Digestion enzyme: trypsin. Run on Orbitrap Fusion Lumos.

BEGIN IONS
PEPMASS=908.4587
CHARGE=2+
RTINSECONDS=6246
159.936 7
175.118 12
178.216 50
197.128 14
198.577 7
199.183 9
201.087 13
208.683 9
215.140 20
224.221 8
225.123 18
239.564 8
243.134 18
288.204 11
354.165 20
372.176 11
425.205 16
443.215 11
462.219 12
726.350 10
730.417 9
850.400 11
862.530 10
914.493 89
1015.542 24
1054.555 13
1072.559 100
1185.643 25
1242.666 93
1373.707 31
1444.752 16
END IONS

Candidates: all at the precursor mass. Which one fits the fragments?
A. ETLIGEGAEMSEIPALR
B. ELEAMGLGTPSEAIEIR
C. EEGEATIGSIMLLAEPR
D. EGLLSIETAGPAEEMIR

Which one? B, ELEAMGLGTPSEAIEIR. b and y ions matched in the spectrum: 2 for A, 13 for B, 1 for C and 3 for D.

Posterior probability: 99%
What each peak is: 175.118 (y1 +R); 288.204 (y2 +I); 730.417 (y6); 914.493 (y8 +PS); 1015.542 (y9 +T); 1072.559 (y10 +G); 1185.643 (y11 +L); 1242.666 (y12 +G); 1373.707 (y13 +M); 1444.752 (y14 +A); 243.134 (b2 +EL); 372.176 (b3 +E); 443.215 (b4 +A); 1054.555 (y10-H2O); 225.123 (b2-H2O); 354.165 (b3-H2O); 425.205 (b4-H2O); 726.350 (b7-H2O); 215.140 (a2); 201.087 (internal-EA)